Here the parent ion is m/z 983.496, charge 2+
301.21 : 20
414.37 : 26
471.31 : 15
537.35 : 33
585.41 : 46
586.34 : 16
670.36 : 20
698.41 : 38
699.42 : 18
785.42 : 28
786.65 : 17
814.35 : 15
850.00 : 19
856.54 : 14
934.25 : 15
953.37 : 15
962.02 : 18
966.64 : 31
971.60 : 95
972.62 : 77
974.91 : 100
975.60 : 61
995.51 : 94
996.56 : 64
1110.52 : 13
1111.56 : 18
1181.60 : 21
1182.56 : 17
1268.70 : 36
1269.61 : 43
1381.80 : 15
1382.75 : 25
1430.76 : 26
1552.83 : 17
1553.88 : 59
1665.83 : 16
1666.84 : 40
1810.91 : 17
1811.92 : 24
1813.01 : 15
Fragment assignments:
974.91  precursor-18^2+
971.60  b8
995.51  y9
996.56  y9 isotope
585.41  b4
698.41  b5
1268.70  y12
537.35  y5
785.42  b6
414.37  b2
1181.60  y11
301.21  b1
670.36  a5
699.42  b5 isotope
1182.56  y11 isotope
1552.83  y15
1665.83  y16
586.34  b4 isotope
471.31  b3
1381.80  y13
856.54  b7
1110.52  y10
Peptide candidates:
1) [TMT6plex]-AIGNLSADNTNEASFGR	near certain
PTMs: a TMT 6/10/11-plex tag on the N-terminus
Chemical formula: C79[13C]4H133N24[15N]O30
Calculated monoisotopic mass: 1964.9755 Da
Bond coverage: 9 of 16
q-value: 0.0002
Source protein: Protein kinase domain-containing protein (PAPYR_10027, A0ABQ8U6Y4)
Location: 1318-1334
Residues whose order the peaks leave open: N9-E12, A13-R17

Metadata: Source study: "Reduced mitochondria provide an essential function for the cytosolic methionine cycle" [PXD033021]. The analysed material came from Paratrimastix pyriformis. Conditions of this sample: material: cells; tmt channels: differential centrifugation subcellular fractions (LOPIT). Protease used: trypsin. Tandem mass spectra were obtained on Orbitrap Fusion by means of CID fragmentation. Expect fragment mass errors of up to 0.5 m/z.